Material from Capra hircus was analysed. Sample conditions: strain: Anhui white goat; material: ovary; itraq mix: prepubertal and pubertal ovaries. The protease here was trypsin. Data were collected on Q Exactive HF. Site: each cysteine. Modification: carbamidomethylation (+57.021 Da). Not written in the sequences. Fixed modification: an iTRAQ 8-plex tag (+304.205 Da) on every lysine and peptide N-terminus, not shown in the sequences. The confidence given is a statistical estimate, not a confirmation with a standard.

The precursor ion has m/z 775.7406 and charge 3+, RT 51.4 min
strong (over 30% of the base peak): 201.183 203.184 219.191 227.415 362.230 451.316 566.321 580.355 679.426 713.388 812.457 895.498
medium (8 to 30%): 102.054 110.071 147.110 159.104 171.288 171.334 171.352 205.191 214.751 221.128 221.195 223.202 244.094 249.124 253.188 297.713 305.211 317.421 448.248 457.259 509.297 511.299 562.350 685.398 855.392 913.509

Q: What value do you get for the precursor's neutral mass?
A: 2324.200 Da, which is the difference m/z − 1.00728 multiplied by 3.

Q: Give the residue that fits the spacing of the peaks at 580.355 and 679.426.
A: The spacing comes out at 99.071. That corresponds to valine (V), residue mass 99.068.

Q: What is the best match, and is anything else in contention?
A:
- GFGFVTFENEDVVEK (prob. 0.99)

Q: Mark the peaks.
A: 102.054 (immonium E) | 221.128 (int TF-CO) | 244.094 (int EN) | 249.124 (int TF) | 305.211 (whole tag) | 362.230 (b1) | 451.316 (y1) | 509.297 (b2) | 562.350 (y2-H2O) | 566.321 (b3) | 580.355 (y2) | 679.426 (y3) | 685.398 (a4) | 713.388 (b4) | 812.457 (b5) | 895.498 (b6-H2O) | 913.509 (b6)